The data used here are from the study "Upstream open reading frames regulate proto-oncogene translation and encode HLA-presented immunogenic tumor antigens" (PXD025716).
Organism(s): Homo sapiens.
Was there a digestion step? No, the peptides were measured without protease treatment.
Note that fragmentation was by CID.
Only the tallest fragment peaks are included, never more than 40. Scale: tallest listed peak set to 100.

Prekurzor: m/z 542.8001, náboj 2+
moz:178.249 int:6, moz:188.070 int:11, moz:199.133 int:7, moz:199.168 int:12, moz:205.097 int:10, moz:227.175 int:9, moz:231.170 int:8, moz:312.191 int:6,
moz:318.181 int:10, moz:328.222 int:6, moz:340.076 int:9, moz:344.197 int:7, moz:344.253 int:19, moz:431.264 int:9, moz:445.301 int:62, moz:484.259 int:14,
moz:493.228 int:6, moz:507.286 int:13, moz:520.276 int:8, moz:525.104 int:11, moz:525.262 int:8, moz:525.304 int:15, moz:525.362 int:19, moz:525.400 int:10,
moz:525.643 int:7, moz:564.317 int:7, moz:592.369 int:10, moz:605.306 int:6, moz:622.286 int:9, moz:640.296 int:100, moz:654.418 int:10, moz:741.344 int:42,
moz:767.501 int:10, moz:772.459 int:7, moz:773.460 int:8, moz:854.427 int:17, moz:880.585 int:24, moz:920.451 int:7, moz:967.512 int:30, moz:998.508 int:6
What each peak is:
640.296,b5
445.301,y4
741.344,b6
967.512,b8
344.253,y3
854.427,b7
592.369,y5
227.175,LL internal
622.286,b5-18
231.170,y2
493.228,b4
328.222,TLL internal
Interpretation: YSELFTLLV, 99%
Error: +0.4 ppm
Matched intensity: 54%
Bonds covered: 5 of 8
Protein: Unconventional myosin-XVIIIa (MYO18A, Q92614)
Protein's organism: Homo sapiens
Precursor neutral mass: 1083.586 Da